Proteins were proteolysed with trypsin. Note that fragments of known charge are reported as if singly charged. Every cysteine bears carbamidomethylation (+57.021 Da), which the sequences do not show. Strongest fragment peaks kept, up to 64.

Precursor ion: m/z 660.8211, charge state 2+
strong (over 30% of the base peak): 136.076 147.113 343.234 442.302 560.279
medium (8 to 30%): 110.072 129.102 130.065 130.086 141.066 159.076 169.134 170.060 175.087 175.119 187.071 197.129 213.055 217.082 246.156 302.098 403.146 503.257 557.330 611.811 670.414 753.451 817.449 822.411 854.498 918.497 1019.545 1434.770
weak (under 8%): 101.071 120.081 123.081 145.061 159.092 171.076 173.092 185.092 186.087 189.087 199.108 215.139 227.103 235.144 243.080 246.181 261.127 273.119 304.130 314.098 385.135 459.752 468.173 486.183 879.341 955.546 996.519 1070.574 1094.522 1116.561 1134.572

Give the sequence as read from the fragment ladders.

The precursor, m/z 660.8211 with charge state 2+, has neutral mass 1319.628 Da.

The y ions, taken from the C-terminus, build up from water plus a proton (19.018):
y1 147.113: +128.095 = K
y2 246.181: +99.068 = V
y3 343.234: +97.053 = P
y4 442.302: +99.068 = V
y5 557.330: +115.028 = D
y6 670.414: +113.084 = L/I
y7 817.449: +147.035 = M(+15.99)
y8 918.497: +101.048 = T
y9 1019.545: +101.048 = T
y10 1134.572: +115.027 = D
Difference between MH+ and the last y ion: 186.06 = a gap consistent with W, or A + D, or E + G

b ions: N-terminus first, starting mass one proton (1.007):
b? 187.071: +186.064 = a gap consistent with W, or A + D, or E + G
b? 302.098: +115.027 = D
b? 403.146: +101.048 = T
b? 879.341: +476.195 = a gap of unknown composition

Together the steps give {186.064}DTTM(+15.99)LDVPVK, with each open stretch written as its mass. L stands for leucine or isoleucine, which have the same mass.

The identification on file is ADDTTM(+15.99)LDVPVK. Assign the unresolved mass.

- AD: calculated 186.064, observed 186.064
Total: 1319.628 Da calculated, 1319.628 Da from the precursor.

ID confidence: 99%
Labelled peaks: 129.102 y1-H2O, 130.086 y1-NH3, 147.113 y1, 159.076 a2, 169.134 int(VP-CO), 187.071 b2, 189.087 int(DT-CO), 197.129 int(VP), 217.082 int(DT), 246.181 y2, 261.127 int(M(+15.99)L), 302.098 b3, 343.234 y3, 385.135 b4-H2O, 403.146 b4, 442.302 y4, 459.752 y8^2, 486.183 b5-H2O, 557.330 y5, 670.414 y6, 753.451 y7-CH4SO, 817.449 y7, 854.498 y8-CH4SO, 879.341 b8, 918.497 y8, 955.546 y9-CH4SO, 1019.545 y9, 1070.574 y10-CH4SO, 1116.561 y10-H2O, 1134.572 y10